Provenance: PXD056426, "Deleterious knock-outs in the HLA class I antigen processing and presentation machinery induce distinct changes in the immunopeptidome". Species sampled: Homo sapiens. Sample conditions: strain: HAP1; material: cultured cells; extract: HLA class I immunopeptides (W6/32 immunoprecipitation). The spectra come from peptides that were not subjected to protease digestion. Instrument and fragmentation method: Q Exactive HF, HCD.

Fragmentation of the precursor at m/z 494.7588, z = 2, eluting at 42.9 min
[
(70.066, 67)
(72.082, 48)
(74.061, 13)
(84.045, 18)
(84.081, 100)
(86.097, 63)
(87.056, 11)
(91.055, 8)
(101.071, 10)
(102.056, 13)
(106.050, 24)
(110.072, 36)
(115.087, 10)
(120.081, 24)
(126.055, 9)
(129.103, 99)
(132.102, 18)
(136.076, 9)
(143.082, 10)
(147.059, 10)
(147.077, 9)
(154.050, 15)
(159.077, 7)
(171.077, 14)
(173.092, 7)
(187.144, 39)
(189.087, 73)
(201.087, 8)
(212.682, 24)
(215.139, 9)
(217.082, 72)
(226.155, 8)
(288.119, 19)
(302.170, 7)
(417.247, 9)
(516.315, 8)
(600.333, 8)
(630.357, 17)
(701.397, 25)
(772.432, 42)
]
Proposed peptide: SEAANVREL
Estimated confidence: 0.99
Modified residues: none
Chemical formula: C40H69N13O16
Precursor mass error: +4.6 ppm
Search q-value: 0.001
Protein: Tumor necrosis factor alpha-induced protein 2 (TNFAIP2, Q03169)
Position in protein: 323-331
Protein's organism: Homo sapiens
Observed mass: 987.503 Da
Interpreted peaks: 72.082 (V immonium) | 84.045 (E-H2O immonium) | 86.097 (L/I immonium) | 87.056 (N immonium) | 102.056 (E immonium) | 132.102 (y1) | 189.087 (a2) | 217.082 (b2) | 288.119 (b3) | 417.247 (y3) | 516.315 (y4) | 630.357 (y5) | 701.397 (y6) | 772.432 (y7)